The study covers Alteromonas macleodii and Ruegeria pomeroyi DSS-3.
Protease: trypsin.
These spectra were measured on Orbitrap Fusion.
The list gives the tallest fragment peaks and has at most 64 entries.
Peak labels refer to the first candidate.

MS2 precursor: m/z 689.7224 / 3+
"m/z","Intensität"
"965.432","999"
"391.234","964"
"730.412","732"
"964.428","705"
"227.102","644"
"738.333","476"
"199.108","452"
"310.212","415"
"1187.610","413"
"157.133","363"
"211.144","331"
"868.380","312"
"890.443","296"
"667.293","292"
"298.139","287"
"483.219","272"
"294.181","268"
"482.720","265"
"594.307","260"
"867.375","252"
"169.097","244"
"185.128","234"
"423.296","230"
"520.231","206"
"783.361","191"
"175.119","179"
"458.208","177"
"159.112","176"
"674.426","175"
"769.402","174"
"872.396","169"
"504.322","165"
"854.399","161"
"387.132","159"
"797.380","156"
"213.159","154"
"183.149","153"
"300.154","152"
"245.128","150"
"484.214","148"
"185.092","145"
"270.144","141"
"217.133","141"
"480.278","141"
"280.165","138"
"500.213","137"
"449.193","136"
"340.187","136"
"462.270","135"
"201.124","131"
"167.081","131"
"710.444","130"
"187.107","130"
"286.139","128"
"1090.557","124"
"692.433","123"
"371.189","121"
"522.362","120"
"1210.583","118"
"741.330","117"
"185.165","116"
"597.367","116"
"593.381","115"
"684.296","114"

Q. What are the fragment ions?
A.
- 294.181: y2
- 391.234: y3
- 504.322: y4
- 730.412: y6
- 890.443: y7
- 1090.557: y9
- 1187.610: y10
- 594.307: y10++
- 187.107: b2
- 710.444: b7
- 169.097: b2-H2O
- 270.144: b3-H2O
- 480.278: b5-H2O
- 692.433: b7-H2O
- 159.112: a2
- 286.139: internal STP
- 310.212: internal PLV
- 340.187: internal PEI
- 387.132: internal C(cam)PE
- 423.296: internal PLVI
- 458.208: internal PSLC(cam)
- 500.213: internal LC(cam)PE
- 522.362: internal PLVIV

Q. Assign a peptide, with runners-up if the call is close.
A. VSTPLVIVAPSLC(cam)PEIPFK (prob. 0.99)

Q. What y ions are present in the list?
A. y2, y3, y4, y6, y7, y9 and y10.

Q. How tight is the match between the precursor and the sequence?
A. m/z (calc) = 689.7235; error = -1.6 ppm.

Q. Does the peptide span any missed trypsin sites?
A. None were missed.